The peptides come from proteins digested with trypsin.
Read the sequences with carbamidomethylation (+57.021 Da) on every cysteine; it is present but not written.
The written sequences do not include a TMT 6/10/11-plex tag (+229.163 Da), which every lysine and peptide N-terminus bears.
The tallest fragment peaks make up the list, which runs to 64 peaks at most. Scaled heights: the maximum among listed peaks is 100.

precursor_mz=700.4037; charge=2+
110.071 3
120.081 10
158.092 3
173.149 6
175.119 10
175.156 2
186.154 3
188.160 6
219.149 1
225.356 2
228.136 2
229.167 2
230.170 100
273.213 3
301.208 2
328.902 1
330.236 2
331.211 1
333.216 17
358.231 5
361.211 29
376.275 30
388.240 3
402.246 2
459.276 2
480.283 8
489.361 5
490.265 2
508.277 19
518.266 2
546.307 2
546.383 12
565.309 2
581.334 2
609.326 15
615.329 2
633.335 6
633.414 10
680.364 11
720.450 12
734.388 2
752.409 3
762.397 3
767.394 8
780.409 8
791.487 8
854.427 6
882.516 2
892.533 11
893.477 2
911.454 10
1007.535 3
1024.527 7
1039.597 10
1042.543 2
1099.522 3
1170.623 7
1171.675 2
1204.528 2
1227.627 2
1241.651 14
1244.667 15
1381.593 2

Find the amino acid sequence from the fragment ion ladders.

For the precursor at m/z 700.4037 in charge state 2+, the neutral mass is 1398.793 Da.

y-ion series, C-terminus onward, starting at 19.018 (water plus a proton):
y1 376.275: +357.257 = K(+229.16)
y2 489.361: +113.086 = L/I
y3 546.383: +57.022 = G
y4 633.414: +87.031 = S
y5 720.450: +87.036 = S
y6 791.487: +71.037 = A
y7 892.533: +101.046 = T
y8 1039.597: +147.064 = F
How far from the last y ion to MH+? 360.20 = M with the terminal +229.16

b series (read from the N-terminus; start 1.007, a proton):
b1 361.211: +360.204 = M with the terminal +229.16
b2 508.277: +147.066 = F
b3 609.326: +101.049 = T
b4 680.364: +71.038 = A
b5 767.394: +87.030 = S
b6 854.427: +87.033 = S
b7 911.454: +57.027 = G
b8 1024.527: +113.073 = L/I
Beyond the last b ion, up to the whole peptide (MH+, less water): 357.26 = K(+229.16)

Result: MFTASSGIK, 1398.795 Da (calculated). Telling L from I takes more than these masses.

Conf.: 99%
Labelled peaks:
120.081  imm. F
230.170  cleaved tag
333.216  a1
361.211  b1
376.275  y1
480.283  a2
489.361  y2
490.265  b2-H2O
508.277  b2
546.383  y3
581.334  a3
609.326  b3
633.414  y4
680.364  b4
720.450  y5
767.394  b5
791.487  y6
854.427  b6
892.533  y7
911.454  b7
1024.527  b8
1039.597  y8